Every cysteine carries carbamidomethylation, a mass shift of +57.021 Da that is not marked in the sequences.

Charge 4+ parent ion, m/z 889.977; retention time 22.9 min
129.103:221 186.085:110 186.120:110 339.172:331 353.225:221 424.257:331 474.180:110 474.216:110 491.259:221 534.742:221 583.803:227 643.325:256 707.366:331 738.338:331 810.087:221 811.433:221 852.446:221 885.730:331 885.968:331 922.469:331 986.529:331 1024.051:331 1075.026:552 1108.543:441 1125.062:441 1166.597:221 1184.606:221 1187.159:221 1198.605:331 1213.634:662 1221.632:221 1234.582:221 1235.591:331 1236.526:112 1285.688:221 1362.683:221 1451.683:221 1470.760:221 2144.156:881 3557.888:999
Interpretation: AASHPHHFLSVTKPGVVAIVGTEGNKDCFVILR 60%
Neutral mass: 3555.879 Da
Annotated peaks:
129.103 221 ?
186.085 110 ?
186.120 110 ?
339.172 331 ?
353.225 221 ?
424.257 331 internal PGVVA
474.180 110 ?
474.216 110 ?
491.259 221 ?
534.742 221 ?
583.803 227 b11-H2O++
643.325 256 b12++
707.366 331 b13++
738.338 331 b7
810.087 221 ?
811.433 221 ?
852.446 221 y15-NH3++
885.730 331 p-NH3++++
885.968 331 ?
922.469 331 y7
986.529 331 y18-H2O++
1024.051 331 y19++
1075.026 552 ?
1108.543 441 ?
1125.062 441 ?
1166.597 221 b11-H2O
1184.606 221 b11
1187.159 221 y22++
1198.605 331 ?
1213.634 662 ?
1221.632 221 y10
1234.582 221 ?
1235.591 331 ?
1236.526 112 ?
1285.688 221 ?
1362.683 221 ?
1451.683 221 ?
1470.760 221 ?
2144.156 881 y20
3557.888 999 ?

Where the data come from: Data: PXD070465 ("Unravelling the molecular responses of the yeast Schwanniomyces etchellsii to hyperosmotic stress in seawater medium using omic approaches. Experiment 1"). The sample: organism: Schwanniomyces etchellsii; strain: CECT 11406; material: yeast cells. Proteolysis: trypsin. Source instrument: TripleTOF 6600+.